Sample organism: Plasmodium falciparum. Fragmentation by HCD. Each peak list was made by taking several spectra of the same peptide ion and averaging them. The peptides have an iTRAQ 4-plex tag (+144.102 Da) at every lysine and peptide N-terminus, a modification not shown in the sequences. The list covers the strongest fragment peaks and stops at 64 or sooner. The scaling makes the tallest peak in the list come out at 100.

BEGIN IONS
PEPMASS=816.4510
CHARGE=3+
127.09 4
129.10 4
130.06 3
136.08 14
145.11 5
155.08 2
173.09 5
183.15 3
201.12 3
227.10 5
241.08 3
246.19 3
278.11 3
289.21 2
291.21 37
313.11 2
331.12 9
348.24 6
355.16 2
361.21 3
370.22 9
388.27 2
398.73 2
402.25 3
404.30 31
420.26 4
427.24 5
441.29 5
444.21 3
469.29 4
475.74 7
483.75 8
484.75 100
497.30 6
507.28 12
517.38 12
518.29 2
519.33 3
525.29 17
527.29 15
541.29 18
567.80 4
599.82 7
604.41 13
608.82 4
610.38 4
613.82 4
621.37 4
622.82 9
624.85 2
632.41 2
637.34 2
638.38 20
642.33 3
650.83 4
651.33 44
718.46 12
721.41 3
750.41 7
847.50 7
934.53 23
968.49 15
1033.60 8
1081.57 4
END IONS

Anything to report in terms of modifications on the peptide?
Nope.

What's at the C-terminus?
Lysine, symbol K.

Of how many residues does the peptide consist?
Residue count: 21.

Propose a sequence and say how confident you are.
VGSHITGGDIYGIVSENSLIK (confident)

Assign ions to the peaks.
  484.75 b9^2+
  651.33 b12^2+
  291.21 y1
  404.30 y2
  934.53 y7
  638.38 b5
  541.29 b10^2+
  525.29 b4
  968.49 b9
  136.08 Y immonium
  604.41 y4
  507.28 b4-H2O
  718.46 y5
  517.38 y3
  622.82 b11^2+
  331.12 internal SEN
  370.22 b6^2+
  1033.60 y8
  475.74 b9-H2O^2+
  847.50 y6
  497.30 a4
  145.11 whole tag
  427.24 b8^2+
  613.82 b11-H2O^2+
  610.38 a5
  1081.57 b10
  721.41 b6-H2O
  642.33 b12-H2O^2+
  201.12 internal SL
  361.21 b6-H2O^2+
  444.21 internal ENSL
  398.73 b7^2+
  313.11 internal SEN-H2O

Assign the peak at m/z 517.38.
m/z 517.38 is y3: the last 3 residues (LIK), charge 1+.

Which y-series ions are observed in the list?
y1, y2, y3, y4, y5, y6, y7 and y8.

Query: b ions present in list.
b4, b5, b6, b7, b8, b9, b10, b11 and b12.